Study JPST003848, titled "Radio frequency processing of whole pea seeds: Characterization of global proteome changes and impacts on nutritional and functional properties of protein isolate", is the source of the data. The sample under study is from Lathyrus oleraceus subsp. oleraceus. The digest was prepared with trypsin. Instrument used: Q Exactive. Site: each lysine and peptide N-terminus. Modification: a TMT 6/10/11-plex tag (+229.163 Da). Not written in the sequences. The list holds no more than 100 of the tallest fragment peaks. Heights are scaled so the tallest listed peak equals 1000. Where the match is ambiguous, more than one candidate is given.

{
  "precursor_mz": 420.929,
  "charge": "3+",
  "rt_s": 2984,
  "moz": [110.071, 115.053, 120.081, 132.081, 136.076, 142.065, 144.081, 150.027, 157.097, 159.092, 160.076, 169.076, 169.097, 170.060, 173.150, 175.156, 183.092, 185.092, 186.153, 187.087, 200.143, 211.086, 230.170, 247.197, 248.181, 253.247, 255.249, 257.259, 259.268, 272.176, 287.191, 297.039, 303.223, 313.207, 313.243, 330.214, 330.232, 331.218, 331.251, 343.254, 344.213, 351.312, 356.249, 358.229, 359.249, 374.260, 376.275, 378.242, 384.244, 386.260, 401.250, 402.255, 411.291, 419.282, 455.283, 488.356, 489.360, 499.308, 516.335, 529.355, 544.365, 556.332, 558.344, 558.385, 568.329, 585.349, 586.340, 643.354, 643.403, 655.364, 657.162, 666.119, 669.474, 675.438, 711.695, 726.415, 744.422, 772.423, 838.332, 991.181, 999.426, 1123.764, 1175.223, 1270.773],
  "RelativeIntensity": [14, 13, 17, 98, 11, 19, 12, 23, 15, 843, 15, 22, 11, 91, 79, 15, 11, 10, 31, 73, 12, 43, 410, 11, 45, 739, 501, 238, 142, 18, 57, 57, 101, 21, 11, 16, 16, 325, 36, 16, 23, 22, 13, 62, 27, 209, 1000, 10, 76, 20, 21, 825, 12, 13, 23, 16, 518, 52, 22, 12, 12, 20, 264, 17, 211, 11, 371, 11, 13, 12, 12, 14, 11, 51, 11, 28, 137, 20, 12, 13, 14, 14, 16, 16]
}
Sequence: TAPSWLK
ID confidence: 99%
PTMs: only the fixed ones
Bonds covered: 6 of 6
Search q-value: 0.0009
Observed mass: 1259.765 Da
Residues whose order the peaks leave open: none
Matched peaks:
* 157.097 = int(PS-CO)
* 159.092 = imm. W
* 169.097 = int(AP)
* 185.092 = int(PS)
* 230.170 = whole tag
* 303.223 = a1
* 331.218 = b1
* 359.249 = y1-NH3
* 374.260 = a2
* 376.275 = y1
* 384.244 = b2-H2O
* 402.255 = b2
* 489.360 = y2
* 499.308 = b3
* 558.344 = a4
* 568.329 = b4-H2O
* 586.340 = b4
* 675.438 = y3
* 744.422 = a5
* 772.423 = b5